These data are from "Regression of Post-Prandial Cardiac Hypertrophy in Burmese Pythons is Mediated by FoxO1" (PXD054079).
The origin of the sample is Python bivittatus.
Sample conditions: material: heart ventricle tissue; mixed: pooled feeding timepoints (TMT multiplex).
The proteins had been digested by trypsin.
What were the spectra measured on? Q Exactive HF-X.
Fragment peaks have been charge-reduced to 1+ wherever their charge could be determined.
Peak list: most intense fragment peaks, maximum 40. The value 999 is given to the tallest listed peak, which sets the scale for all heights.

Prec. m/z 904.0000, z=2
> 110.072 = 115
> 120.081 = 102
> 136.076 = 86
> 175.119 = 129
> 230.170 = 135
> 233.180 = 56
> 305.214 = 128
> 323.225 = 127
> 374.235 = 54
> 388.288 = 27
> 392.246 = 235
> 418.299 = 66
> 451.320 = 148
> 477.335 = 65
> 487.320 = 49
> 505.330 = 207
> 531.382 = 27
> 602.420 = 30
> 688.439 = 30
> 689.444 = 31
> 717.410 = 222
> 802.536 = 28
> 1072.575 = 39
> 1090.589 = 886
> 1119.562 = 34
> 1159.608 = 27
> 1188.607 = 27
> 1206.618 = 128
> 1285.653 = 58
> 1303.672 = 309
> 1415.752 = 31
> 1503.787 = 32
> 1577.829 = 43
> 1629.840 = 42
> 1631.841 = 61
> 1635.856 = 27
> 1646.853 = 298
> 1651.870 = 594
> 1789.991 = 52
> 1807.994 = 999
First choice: [+304.2071]-SLPN[+0.9840]WSEISILSR
Conf.: leaning, 80%
Could also be: something unlisted - doubtful, 20%
Matched peaks:
> 110.072 = 115 [?]
> 120.081 = 102 [?]
> 136.076 = 86 [?]
> 175.119 = 129 [y1]
> 230.170 = 135 [?]
> 233.180 = 56 [?]
> 305.214 = 128 [whole tag]
> 323.225 = 127 [?]
> 374.235 = 54 [?]
> 388.288 = 27 [?]
> 392.246 = 235 [b1]
> 418.299 = 66 [?]
> 451.320 = 148 [?]
> 477.335 = 65 [a2]
> 487.320 = 49 [b2-H2O]
> 505.330 = 207 [b2]
> 531.382 = 27 [?]
> 602.420 = 30 [?]
> 688.439 = 30 [y6]
> 689.444 = 31 [?]
> 717.410 = 222 [b4]
> 802.536 = 28 [?]
> 1072.575 = 39 [y9-H2O]
> 1090.589 = 886 [y9]
> 1119.562 = 34 [b7]
> 1159.608 = 27 [?]
> 1188.607 = 27 [?]
> 1206.618 = 128 [?]
> 1285.653 = 58 [y11-NH3]
> 1303.672 = 309 [?]
> 1415.752 = 31 [y12]
> 1503.787 = 32 [?]
> 1577.829 = 43 [?]
> 1629.840 = 42 [?]
> 1631.841 = 61 [?]
> 1635.856 = 27 [?]
> 1646.853 = 298 [?]
> 1651.870 = 594 [?]
> 1789.991 = 52 [?]
> 1807.994 = 999 [?]